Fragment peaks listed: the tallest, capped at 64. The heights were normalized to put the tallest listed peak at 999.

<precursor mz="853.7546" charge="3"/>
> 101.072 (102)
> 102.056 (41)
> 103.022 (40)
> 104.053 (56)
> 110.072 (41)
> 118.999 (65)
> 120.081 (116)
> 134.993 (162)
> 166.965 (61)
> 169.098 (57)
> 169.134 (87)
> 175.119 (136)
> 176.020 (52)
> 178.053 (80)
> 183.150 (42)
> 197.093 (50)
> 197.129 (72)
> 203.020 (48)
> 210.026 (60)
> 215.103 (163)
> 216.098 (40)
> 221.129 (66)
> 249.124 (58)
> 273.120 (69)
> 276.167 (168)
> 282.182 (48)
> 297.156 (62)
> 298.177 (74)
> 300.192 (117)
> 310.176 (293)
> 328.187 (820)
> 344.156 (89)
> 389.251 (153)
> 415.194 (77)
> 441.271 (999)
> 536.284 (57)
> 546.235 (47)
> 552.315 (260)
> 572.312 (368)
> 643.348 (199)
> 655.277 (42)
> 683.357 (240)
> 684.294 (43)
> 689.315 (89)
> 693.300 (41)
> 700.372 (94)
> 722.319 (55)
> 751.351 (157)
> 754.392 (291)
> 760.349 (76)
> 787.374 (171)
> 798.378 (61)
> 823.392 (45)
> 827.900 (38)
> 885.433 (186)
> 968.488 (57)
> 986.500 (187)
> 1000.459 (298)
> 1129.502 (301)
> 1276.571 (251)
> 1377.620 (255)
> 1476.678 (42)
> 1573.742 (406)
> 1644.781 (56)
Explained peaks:
| m/z | ion |
|---|---|
| 175.119 | y1 |
| 276.167 | y2 |
| 389.251 | y3 |
| 552.315 | y4 |
| 683.357 | y5 |
| 754.392 | y6 |
| 885.433 | y7 |
| 1000.459 | y8 |
| 1129.502 | y9 |
| 1276.571 | y10 |
| 1377.620 | y11 |
| 689.315 | y11(2+) |
| 1476.678 | y12 |
| 1573.742 | y13 |
| 787.374 | y13(2+) |
| 1644.781 | y14 |
| 215.103 | b2 |
| 328.187 | b3 |
| 441.271 | b4 |
| 572.312 | b5 |
| 643.348 | b6 |
| 700.372 | b7 |
| 986.500 | b10 |
| 197.093 | b2-H2O |
| 310.176 | b3-H2O |
| 968.488 | b10-H2O |
| 300.192 | a3 |
| 169.098 | int(AP) |
| 169.134 | int(PV-CO) |
| 197.129 | int(PV) |
| 216.098 | int(SQ) |
| 221.129 | int(TF-CO) |
| 249.124 | int(TF) |
| 273.120 | int(GSQ) |
| 297.156 | int(QAP) |
| 298.177 | int(PVT) |
| 344.156 | int(AGSQ) |
| 101.072 | imm. Q |
| 102.056 | imm. E |
| 104.053 | imm. M |
| 120.081 | imm. F |
Possible sequences:
1) [Acetyl]-ATLLMAGSQAPVTFEDMAMYLTR (prob. 99%)
Modified residues: acetylation on the N-terminus
Formula: C112H179N27O35S3
Precursor mass error: +7.8 ppm
Protein match: Zinc finger protein 436 (ZNF436, Q9C0F3)
Location: 3-25
Species: Homo sapiens
Observed mass: 2558.242 Da
Order not fixed by the main ion series: A1-T2, S8-Q9

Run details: Taxonomy: Homo sapiens. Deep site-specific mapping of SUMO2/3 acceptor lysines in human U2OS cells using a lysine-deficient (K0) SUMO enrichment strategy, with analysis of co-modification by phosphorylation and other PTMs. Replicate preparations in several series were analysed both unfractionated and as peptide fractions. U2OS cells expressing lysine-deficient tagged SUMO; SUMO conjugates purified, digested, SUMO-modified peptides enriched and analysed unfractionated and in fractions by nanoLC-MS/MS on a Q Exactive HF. Experimental condition: strain: U2OS; material: cells; method: Q Exactive HF. Ion dissociation was performed by HCD.